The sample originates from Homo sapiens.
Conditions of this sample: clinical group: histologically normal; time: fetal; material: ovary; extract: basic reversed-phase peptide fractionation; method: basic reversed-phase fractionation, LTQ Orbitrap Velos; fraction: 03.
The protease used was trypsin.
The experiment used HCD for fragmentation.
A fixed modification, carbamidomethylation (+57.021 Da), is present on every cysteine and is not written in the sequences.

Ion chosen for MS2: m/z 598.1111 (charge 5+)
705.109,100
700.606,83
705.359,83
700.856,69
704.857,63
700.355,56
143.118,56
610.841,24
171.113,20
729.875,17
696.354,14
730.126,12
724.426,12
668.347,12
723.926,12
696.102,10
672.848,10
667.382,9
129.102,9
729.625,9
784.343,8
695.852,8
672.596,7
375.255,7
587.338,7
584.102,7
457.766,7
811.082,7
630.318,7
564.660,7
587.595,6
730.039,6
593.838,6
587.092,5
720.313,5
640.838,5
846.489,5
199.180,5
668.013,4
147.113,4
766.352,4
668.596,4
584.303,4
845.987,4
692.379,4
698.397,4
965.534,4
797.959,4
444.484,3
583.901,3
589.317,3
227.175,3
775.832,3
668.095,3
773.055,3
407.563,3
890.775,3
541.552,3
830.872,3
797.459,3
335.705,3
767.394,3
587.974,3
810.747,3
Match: AVEEKIEWLESHQDADIEDFKAKKK, 90%
Mods: none; Monoisotopic mass: 2985.5084 Da; Error: +3.6 ppm; Intensity explained: 16%; Bond coverage: 9 of 24; Neutral mass: 2985.519 Da; Order taken from the database: E3-K5, E10-D19, F20-K24
Fragment assignments: 129.102 (y1-H2O); 143.118 (a2); 147.113 (y1); 171.113 (b2); 375.255 (y6++); 583.901 (y24^5); 584.102 (y24^5 isotope); 584.303 (y24^5 2nd isotope); 630.318 (y16+++); 668.013 (y17+++); 730.039 (y18+++); 773.055 (y19+++); 810.747 (y20+++); 811.082 (y20+++ isotope)